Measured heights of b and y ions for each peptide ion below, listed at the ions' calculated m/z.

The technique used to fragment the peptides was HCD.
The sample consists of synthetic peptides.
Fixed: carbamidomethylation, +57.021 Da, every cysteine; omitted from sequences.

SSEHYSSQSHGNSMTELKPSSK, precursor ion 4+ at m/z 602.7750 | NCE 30
147.113  18 <y1>
175.071  6 <b2>
209.618  4 <y4 2+>
234.145  11 <y2>
321.177  4 <y3>
330.208  20 <y6 2+>
418.230  100 <y4>
441.173  17 <b4>
445.253  16 <y8 2+>
472.570  18 <y13 3+>
501.580  7 <y14 3+>
510.773  5 <y9 2+>
546.325  26 <y5>
565.729  6 <b10 2+>
602.288  65 <y17 3+>
604.236  10 <b5>
639.822  18 <y12 2+>
651.261  12 <b12 2+>
656.642  24 <y18 3+>
659.409  21 <y6>
694.777  60 <b13 2+>
702.329  32 <y19 3+>
708.351  14 <y13 2+>
745.343  15 <y20 3+>
760.297  20 <b14 2+>
788.451  13 <y7>
810.821  15 <b15 2+>
875.342  43 <b16 2+>
889.499  21 <y8>
931.884  12 <b17 2+>

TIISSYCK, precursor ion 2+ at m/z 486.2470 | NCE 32
147.113  12 <y1>
215.139  56 <b2>
307.143  36 <y2>
328.223  2 <b3>
379.181  2 <y6 2+>
470.207  11 <y3>
557.239  16 <y4>
644.271  56 <y5>
757.355  100 <y6>
870.439  2 <y7>

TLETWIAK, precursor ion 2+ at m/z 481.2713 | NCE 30
147.113  9 <y1>
215.139  38 <b2>
218.150  13 <y2>
331.234  10 <y3>
344.182  4 <b3>
430.747  2 <y7 2+>
517.313  7 <y4>
618.361  26 <y5>
747.404  100 <y6>
860.488  11 <y7>

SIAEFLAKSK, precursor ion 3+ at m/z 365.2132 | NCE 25
147.113  4 <y1>
181.624  1 <y3 2+>
201.123  29 <b2>
217.142  1 <y4 2+>
234.145  13 <y2>
272.160  2 <b3>
273.684  2 <y5 2+>
347.218  38 <y6 2+>
362.240  12 <y3>
401.203  1 <b4>
411.740  12 <y7 2+>
430.747  1 <b8 2+>
433.277  49 <y4>
447.258  100 <y8 2+>
503.800  4 <y9 2+>
546.361  35 <y5>
548.271  1 <b5>
693.429  66 <y6>
822.472  6 <y7>
893.509  1 <y8>

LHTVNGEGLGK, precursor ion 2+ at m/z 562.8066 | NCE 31
147.113  11 <y1>
204.134  17 <y2>
251.150  100 <b2>
317.218  3 <y3>
352.198  12 <b3>
374.240  13 <y4>
451.266  2 <b4>
503.282  2 <y5>
506.265  60 <y10 2+>
560.304  8 <y6>
565.309  2 <b5>
674.347  16 <y7>
751.373  13 <b7>
773.415  22 <y8>
808.395  5 <b8>
874.463  84 <y9>
921.479  3 <b9>
978.500  2 <b10>
1011.522  2 <y10>

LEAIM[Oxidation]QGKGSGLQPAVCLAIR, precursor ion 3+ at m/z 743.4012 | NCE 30
175.119  15 <y1>
243.134  23 <b2>
288.203  4 <y2>
314.171  21 <b3>
359.240  4 <y3>
427.255  4 <b4>
450.260  26 <y8 2+>
472.324  4 <y4>
601.316  4 <b12 2+>
632.355  17 <y5>
665.345  6 <b13 2+>
702.349  7 <b6>
731.423  14 <y6>
763.927  7 <y15 2+>
802.460  10 <y7>
899.513  100 <y8>
1027.572  10 <y9>
1201.625  8 <b12>

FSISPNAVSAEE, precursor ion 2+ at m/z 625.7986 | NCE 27
148.060  100 <y1>
235.108  22 <b2>
277.103  54 <y2>
348.140  13 <y3>
435.172  47 <y4>
435.224  19 <b4>
534.241  25 <y5>
646.320  14 <b6>
717.357  22 <b7>
816.373  54 <y8>
903.405  15 <y9>
974.494  18 <b10>